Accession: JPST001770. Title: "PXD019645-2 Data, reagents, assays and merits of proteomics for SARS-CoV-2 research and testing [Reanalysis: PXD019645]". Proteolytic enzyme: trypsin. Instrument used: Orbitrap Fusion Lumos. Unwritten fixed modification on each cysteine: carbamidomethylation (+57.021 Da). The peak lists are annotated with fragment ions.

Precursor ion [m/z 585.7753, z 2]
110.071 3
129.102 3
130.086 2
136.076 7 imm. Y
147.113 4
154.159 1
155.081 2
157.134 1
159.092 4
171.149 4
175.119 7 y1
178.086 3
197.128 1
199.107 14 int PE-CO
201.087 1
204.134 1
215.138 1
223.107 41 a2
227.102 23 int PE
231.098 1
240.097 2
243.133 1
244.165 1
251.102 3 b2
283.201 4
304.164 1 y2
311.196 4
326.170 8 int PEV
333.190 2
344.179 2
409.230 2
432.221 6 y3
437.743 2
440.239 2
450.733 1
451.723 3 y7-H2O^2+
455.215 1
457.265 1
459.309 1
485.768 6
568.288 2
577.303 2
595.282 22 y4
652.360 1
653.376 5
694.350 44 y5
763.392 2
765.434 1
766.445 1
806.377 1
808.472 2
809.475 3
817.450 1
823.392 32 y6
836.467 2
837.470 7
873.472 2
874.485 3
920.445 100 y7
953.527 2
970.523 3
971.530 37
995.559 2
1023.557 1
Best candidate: SYPEVYQER
ID confidence: 0.99
Also possible: none
Formula: C52H75N13O18; Monoisotopic mass: 1169.5353 Da; Backbone bonds with an ion: 7 of 8